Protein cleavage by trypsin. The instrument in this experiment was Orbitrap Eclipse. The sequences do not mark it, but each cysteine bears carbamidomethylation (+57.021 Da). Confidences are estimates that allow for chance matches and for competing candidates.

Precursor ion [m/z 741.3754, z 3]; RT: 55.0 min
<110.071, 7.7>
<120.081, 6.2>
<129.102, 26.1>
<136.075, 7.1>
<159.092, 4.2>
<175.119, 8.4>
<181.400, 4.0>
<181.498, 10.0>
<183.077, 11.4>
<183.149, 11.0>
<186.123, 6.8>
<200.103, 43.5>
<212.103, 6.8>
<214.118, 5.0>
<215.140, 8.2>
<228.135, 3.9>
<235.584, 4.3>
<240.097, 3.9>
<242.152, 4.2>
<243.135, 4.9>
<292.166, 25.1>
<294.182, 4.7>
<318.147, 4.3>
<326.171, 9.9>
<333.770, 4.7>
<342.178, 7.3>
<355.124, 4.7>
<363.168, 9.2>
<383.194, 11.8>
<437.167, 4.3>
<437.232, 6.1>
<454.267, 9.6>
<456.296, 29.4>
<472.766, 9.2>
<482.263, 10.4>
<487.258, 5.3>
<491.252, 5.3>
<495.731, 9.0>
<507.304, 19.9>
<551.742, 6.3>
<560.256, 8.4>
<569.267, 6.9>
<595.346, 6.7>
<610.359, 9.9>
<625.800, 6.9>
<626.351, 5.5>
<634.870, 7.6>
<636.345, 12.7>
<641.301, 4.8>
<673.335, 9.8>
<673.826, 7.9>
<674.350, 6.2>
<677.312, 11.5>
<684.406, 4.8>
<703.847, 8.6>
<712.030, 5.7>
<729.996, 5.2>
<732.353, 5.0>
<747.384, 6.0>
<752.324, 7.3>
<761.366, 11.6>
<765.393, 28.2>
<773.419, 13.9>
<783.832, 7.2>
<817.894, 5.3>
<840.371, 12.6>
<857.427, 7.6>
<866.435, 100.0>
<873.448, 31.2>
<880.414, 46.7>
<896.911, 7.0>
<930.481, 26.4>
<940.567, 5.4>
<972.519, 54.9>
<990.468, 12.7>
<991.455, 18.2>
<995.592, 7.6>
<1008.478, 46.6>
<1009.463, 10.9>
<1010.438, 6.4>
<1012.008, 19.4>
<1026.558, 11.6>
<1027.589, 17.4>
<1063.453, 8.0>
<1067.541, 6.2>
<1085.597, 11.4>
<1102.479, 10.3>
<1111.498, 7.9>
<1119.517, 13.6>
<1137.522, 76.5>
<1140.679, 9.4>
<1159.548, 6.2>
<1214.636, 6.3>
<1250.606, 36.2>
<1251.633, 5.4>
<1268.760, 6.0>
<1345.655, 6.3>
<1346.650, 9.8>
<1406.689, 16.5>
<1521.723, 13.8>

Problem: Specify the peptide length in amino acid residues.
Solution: The peptide has 19 residues.

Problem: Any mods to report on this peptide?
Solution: No, none to report.

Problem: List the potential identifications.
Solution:
1. AQYKPIDGVIEQDEEGRFK (confident)

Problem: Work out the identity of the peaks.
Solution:
120.08,immonium F
129.10,y1-H2O
136.08,immonium Y
183.08,b2-NH3
200.10,b2
215.14,internal-IE-CO
243.14,internal-IE
292.17,internal-YK
294.18,y2
326.17,internal-PID
363.17,b3
383.19,y6++
437.23,b8++
454.27,internal-KPID
482.26,internal-PIDGV
491.25,b4
495.73,y8-H2O++
507.30,y4
560.26,y9-H2O++
569.27,y9++
595.35,internal-PIDGVI
625.80,y10++
636.35,y5
703.85,y12++
747.38,y6-H2O
761.37,y13++
765.39,y6
817.89,y14++
857.43,y15-H2O++
866.44,y15++
873.45,b8
880.41,y7
930.48,y16++
972.52,b9
990.47,y8-H2O
991.46,y8-NH3
1008.48,y8
1012.01,y17++
1067.54,y18-NH3++
1085.60,b10
1119.52,y9-H2O
1137.52,y9
1214.64,b11
1250.61,y10
1406.69,y12
1521.72,y13

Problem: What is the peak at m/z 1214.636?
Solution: The ion b11 accounts for m/z 1214.636: the first 11 residues (AQYKPIDGVIE), charge 1+.

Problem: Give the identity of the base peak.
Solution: m/z: 866.435 | Ion: y15++ | Description: the last 15 residues (PIDGVIEQDEEGRFK), charge 2+

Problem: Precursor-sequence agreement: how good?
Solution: Compared with the calculated m/z (741.3744), the error amounts to +1.3 ppm.